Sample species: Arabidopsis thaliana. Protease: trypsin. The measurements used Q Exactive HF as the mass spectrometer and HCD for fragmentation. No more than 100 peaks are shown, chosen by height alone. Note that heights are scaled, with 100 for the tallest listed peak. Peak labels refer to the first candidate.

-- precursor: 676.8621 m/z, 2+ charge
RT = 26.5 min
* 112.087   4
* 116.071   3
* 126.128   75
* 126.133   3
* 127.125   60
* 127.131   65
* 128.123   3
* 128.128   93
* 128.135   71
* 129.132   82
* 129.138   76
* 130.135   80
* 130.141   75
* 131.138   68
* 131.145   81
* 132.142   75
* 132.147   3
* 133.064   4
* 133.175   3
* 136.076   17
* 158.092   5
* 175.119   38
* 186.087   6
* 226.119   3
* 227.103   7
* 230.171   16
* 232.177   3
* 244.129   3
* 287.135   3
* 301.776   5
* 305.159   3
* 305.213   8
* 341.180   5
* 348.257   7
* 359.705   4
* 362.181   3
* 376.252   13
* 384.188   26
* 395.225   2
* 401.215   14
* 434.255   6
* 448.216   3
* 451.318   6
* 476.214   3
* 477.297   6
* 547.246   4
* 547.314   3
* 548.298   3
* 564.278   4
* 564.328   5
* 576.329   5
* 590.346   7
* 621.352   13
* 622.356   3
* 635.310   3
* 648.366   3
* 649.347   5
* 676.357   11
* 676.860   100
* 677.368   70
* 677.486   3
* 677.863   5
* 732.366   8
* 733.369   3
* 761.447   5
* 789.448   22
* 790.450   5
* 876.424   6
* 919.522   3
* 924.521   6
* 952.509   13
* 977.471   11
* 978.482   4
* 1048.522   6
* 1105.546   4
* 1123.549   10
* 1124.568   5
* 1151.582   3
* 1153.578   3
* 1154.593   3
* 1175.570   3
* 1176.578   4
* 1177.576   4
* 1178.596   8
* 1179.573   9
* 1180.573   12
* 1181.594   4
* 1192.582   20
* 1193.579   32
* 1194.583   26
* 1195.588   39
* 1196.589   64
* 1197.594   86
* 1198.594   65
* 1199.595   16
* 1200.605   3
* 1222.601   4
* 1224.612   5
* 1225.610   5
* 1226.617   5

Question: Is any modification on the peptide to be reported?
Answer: Reportable modification: yes; a TMTpro tag on the N-terminus.

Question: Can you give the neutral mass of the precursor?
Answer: 1351.710 Da, found by subtracting 1.00728 from the m/z and multiplying the difference by 2.

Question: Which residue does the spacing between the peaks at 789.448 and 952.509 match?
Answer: Difference 163.061, in line with tyrosine (Y) (residue mass 163.063).

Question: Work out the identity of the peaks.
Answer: 175.119 [y1] | 401.215 [y3] | 564.278 [y4] | 635.310 [y5] | 732.366 [y6] | 876.424 [y8] | 977.471 [y9] | 376.252 [b1] | 477.297 [b2] | 564.328 [b3] | 621.352 [b4] | 789.448 [b6] | 952.509 [b7] | 1178.596 [b9] | 158.092 [y1-NH3] | 287.135 [y2-NH3] | 384.188 [y3-NH3] | 547.246 [y4-NH3] | 348.257 [a1] | 761.447 [a6] | 676.860 [prec 2+] | 226.119 [GPA internal] | 112.087 [Imm-R-NH3] | 136.076 [Imm-Y] | 305.213 [tag ion] | 126.128 [reporter] | 126.133 [reporter] | 127.125 [reporter] | 127.131 [reporter] | 128.123 [reporter] | 128.128 [reporter] | 128.135 [reporter] | 129.132 [reporter] | 129.138 [reporter] | 130.135 [reporter] | 130.141 [reporter] | 131.138 [reporter] | 131.145 [reporter] | 132.142 [reporter] | 132.147 [reporter] | 622.356 [b4 iso1] | 733.369 [y6 iso1] | 790.450 [b6 iso1] | 978.482 [y9 iso1]

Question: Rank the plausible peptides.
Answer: [+304.2071]-ATSGPAYPER
Certainty: 99%
Also possible: nothing close

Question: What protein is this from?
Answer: Acyl-CoA-binding domain-containing protein 4 (ACBP4, Q9MA55), residues 6 to 15; it is shared, with other genes numbering 4.

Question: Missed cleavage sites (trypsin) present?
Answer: No missed sites.

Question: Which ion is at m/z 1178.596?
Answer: The peak at m/z 1178.596 is b9: the first 9 residues (ATSGPAYPE), charge 1+.